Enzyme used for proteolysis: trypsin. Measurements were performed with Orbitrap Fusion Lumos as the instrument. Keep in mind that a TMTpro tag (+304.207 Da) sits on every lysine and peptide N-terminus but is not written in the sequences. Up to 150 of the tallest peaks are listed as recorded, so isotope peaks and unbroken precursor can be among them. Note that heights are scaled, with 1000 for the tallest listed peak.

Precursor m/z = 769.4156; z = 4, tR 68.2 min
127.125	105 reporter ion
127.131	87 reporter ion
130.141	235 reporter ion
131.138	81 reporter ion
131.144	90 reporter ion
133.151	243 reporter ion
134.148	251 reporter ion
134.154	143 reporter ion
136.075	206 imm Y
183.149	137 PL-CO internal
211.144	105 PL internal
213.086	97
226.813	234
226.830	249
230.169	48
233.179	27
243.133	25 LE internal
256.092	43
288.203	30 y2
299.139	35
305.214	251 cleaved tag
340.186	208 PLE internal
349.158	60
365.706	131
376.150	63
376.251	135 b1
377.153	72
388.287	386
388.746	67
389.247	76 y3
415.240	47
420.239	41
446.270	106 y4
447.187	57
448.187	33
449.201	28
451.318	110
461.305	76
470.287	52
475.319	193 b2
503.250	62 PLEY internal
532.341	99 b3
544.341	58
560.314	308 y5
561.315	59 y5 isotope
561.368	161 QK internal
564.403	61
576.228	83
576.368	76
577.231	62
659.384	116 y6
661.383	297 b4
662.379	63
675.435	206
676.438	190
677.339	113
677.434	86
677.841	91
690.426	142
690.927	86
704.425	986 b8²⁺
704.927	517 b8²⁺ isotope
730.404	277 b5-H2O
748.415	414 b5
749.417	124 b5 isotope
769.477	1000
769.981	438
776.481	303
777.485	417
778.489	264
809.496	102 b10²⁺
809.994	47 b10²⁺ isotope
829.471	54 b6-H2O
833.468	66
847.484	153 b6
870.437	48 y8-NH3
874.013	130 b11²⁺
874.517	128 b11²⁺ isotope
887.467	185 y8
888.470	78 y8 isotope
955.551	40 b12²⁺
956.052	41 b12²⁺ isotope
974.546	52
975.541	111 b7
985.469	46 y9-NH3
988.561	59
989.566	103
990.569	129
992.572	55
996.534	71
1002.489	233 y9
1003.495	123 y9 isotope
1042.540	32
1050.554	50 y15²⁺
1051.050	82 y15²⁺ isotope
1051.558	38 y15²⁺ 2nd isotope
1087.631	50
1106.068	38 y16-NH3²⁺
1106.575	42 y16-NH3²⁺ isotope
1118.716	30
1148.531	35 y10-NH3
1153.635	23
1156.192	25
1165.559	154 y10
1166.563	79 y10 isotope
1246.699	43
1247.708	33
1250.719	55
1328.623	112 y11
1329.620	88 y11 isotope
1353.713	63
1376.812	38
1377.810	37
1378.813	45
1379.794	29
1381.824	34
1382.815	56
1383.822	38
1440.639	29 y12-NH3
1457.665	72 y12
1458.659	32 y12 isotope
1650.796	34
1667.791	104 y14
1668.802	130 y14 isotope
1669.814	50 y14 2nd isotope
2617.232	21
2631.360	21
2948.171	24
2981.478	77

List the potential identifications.
AVGESVQKPLEYYDNNVNGTLR 99%